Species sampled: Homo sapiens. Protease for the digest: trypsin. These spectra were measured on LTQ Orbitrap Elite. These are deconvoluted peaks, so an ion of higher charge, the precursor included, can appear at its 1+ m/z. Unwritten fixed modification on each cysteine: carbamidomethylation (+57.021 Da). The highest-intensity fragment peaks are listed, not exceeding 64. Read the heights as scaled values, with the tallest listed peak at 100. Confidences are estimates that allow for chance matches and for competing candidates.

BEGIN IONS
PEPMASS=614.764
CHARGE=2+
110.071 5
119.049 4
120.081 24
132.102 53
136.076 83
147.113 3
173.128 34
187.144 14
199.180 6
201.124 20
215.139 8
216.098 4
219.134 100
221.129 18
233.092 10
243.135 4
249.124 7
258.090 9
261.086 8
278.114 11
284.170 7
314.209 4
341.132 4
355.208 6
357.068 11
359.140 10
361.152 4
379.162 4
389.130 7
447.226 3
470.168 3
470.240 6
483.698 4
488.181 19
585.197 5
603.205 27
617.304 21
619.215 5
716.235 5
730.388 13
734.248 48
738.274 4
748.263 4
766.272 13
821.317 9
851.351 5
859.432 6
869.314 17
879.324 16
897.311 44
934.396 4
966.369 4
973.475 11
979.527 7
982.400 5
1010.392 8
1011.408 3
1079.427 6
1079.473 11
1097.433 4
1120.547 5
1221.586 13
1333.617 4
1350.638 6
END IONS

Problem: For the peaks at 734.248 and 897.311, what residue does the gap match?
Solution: The gap amounts to 163.063; the matching residue is tyrosine (Y) at residue mass 163.063.

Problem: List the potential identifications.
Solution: MPCTEDYLSL, probability 99%

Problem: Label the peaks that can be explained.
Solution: [(132.102, "y1"), (219.134, "y2"), (389.130, "b3"), (619.215, "b5"), (734.248, "b6"), (897.311, "b7"), (1010.392, "b8"), (1097.433, "b9"), (201.124, "y2-H2O"), (314.209, "y3-H2O"), (1079.473, "y9-H2O"), (716.235, "b6-H2O"), (1079.427, "b9-H2O"), (869.314, "a7"), (982.400, "a8"), (258.090, "PC internal"), (359.140, "PCT internal"), (488.181, "PCTE internal"), (603.205, "PCTED internal"), (766.272, "PCTEDY internal"), (136.076, "imm. Y")]

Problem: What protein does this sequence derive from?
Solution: Albumin (ALB, P02769, Bos taurus), residues 469 to 478.

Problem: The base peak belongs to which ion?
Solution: Identity of m/z 219.134: y2 - the last 2 residues (SL), charge 1+.

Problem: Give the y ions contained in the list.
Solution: y1 and y2.

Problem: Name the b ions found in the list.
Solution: b3, b5, b6, b7, b8 and b9.